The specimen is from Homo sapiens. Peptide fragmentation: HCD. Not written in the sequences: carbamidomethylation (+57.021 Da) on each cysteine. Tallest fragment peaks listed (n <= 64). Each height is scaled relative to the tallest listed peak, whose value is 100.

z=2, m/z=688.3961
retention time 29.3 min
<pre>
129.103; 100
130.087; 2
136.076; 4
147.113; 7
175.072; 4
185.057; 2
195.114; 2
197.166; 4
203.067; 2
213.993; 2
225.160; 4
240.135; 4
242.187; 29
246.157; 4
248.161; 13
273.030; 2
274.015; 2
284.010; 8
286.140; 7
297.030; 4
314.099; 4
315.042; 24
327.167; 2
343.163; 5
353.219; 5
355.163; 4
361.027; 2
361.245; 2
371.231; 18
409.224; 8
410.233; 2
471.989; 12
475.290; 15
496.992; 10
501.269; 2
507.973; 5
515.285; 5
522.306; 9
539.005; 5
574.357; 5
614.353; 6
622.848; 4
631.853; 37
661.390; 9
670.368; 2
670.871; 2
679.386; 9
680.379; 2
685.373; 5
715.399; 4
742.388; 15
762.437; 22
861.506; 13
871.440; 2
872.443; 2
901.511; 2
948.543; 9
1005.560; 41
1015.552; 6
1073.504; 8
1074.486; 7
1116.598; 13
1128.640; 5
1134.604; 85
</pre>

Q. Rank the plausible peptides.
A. LKEGSVTSVNLTK - very strong, 99%

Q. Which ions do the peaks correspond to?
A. 147.11 y1+, 248.16 y2+, 361.25 y3+, 475.29 y4+, 574.36 y5+, 661.39 y6+, 762.44 y7+, 861.51 y8+, 948.54 y9+, 1005.56 y10+, 1134.60 y11+, 631.85 y12++, 242.19 b2+, 371.23 b3+, 515.29 b5+, 614.35 b6+, 715.40 b7+, 1015.55 b10+, 1128.64 b11+, 129.10 y1-H2O+, 130.09 y1-NH3+, 1116.60 y11-H2O+, 622.85 y12-H2O++, 225.16 b2-NH3+, 353.22 b3-H2O+, 679.39 precursor-H2O++

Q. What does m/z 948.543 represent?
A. Identity of m/z 948.543: y9+ - the last 9 residues (SVTSVNLTK), charge 1+.

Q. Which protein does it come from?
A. Aminoacylase-1 (ACY1, Q03154), residues 243 to 255.